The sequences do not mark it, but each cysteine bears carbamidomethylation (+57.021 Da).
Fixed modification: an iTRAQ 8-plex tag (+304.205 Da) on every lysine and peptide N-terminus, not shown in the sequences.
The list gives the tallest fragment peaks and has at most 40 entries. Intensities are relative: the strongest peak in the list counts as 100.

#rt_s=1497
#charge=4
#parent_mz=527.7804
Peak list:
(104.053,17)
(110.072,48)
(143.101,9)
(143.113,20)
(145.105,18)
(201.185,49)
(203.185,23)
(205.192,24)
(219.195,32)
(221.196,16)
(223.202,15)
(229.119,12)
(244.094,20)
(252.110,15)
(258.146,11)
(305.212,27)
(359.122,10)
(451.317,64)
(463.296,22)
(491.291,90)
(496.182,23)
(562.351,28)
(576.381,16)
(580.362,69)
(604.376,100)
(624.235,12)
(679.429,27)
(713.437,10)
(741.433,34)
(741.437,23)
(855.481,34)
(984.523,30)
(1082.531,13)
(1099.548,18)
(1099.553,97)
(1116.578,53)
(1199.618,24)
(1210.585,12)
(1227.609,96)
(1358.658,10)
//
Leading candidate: WLHNEDQMAVEK 99%
Elemental formula: C79[13C]14H146N24[15N]2O27S | Calculated mass: 2107.0982 Da | Matched intensity: 68% | Bond coverage: 11 of 11 | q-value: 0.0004 | Source protein: Transaldolase (TALDO1, A0ABI7W701) | Location: 323-334 | Species: Felis catus | Neutral mass: 2107.092 Da | Residues whose order the peaks leave open: none
What each peak is:
y1 451.317
y2 580.362
y3 679.429
b1 491.291
b2 604.376
b3 741.433
b4 855.481
b5 984.523
b6 1099.548
b7 1227.609
b8 1358.658
y2-H2O 562.351
b6-NH3 1082.531
b7-NH3 1210.585
a1 463.296
a2 576.381
a3 713.437
a7 1199.618
internal-VE 229.119
internal-NE 244.094
internal-HN 252.110
internal-NED 359.122
internal-HNED 496.182
M immonium 104.053
H immonium 110.072
tag ion 305.212

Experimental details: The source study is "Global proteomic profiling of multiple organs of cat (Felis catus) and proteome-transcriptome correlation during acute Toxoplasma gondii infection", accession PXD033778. The sample under study is from Felis catus. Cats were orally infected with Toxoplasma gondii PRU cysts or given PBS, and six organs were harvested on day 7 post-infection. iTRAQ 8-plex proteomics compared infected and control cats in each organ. Sample conditions: time: 7 days post-infection. Cleavage enzyme: trypsin. Tandem mass spectra were obtained on TripleTOF 5600.